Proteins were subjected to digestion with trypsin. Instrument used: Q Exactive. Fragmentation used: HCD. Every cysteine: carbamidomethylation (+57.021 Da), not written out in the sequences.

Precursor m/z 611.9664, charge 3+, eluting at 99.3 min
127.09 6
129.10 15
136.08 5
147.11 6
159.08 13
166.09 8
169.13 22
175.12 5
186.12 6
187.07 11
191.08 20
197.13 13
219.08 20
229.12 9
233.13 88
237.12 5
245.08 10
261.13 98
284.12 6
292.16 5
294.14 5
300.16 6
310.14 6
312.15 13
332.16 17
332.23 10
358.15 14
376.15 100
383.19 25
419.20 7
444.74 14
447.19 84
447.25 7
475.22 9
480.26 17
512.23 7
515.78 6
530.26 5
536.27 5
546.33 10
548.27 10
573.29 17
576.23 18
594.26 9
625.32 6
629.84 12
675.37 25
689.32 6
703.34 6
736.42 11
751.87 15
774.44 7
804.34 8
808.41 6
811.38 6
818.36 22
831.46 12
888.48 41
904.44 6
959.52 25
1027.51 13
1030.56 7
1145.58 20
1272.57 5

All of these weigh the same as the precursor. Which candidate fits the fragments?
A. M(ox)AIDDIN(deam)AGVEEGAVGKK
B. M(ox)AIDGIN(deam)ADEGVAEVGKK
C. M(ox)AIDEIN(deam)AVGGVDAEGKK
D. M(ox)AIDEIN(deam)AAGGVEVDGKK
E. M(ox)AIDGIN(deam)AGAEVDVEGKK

Candidate D, M(ox)AIDEIN(deam)AAGGVEVDGKK.

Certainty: 99%
Ions assigned:
147.11 y1
332.23 y3
447.25 y4
546.33 y5
675.37 y6
774.44 y7
831.46 y8
888.48 y9
444.74 y9(2+)
959.52 y10
480.26 y10(2+)
1030.56 y11
515.78 y11(2+)
1145.58 y12
573.29 y12(2+)
629.84 y13(2+)
751.87 y15(2+)
808.41 y16(2+)
219.08 b2
332.16 b3
447.19 b4
576.23 b5
689.32 b6
804.34 b7
129.10 y1-H2O
383.19 b4-CH4SO
512.23 b5-CH4SO
625.32 b6-CH4SO
811.38 b8-CH4SO
191.08 a2
419.20 a4
159.08 int(N(deam)A-CO)
186.12 int(GK)
187.07 int(N(deam)A)
229.12 int(ID)
245.08 int(DE)
300.16 int(AID)